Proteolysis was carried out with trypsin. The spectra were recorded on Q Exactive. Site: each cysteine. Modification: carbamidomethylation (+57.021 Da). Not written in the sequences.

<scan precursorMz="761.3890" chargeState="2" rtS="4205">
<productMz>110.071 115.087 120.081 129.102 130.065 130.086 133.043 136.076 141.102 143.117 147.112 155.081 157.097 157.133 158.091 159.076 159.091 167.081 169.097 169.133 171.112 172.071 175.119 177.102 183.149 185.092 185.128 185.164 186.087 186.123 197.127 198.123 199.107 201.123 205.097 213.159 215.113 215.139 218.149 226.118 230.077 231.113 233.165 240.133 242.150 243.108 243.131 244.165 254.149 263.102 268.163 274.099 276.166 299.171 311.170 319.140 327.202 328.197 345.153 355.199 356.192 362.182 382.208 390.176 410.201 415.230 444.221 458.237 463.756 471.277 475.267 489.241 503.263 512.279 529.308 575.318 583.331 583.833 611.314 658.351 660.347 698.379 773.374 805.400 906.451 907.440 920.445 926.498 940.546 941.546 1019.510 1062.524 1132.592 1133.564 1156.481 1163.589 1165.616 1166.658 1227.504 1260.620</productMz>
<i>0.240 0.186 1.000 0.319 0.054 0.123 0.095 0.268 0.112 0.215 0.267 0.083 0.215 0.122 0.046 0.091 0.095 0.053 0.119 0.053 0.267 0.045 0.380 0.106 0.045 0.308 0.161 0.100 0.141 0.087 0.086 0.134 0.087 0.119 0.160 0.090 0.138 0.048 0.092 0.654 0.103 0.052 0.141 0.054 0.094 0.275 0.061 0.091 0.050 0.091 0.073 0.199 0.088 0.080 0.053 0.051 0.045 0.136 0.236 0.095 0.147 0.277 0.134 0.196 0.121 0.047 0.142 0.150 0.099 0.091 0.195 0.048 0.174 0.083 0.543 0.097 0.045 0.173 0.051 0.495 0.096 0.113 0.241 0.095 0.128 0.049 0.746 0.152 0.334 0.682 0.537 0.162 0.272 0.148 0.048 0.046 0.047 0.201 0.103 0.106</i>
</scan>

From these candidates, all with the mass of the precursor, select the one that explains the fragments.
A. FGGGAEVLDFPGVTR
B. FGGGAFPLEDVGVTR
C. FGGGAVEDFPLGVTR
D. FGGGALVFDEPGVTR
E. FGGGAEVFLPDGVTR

(D)
Matched fragment ions of the b and y series: 7 for A, 6 for B, 7 for C, 12 for D and 6 for E.

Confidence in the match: high
Matched peaks: 175.119 [y1], 276.166 [y2], 529.308 [y5], 658.351 [y6], 773.374 [y7], 920.445 [y8], 1019.510 [y9], 1132.592 [y10], 205.097 [b2], 319.140 [b4], 390.176 [b5], 503.263 [b6], 158.091 [y1-NH3], 415.230 [y4-NH3], 512.279 [y5-NH3], 177.102 [a2], 362.182 [a5], 475.267 [a6], 172.071 [int(GGG)], 186.087 [int(GGA)], 242.150 [int(GAL)], 243.108 [int(GGGA)], 254.149 [int(PGV)], 299.171 [int(GGAL)], 355.199 [int(PGVT)], 120.081 [imm. F]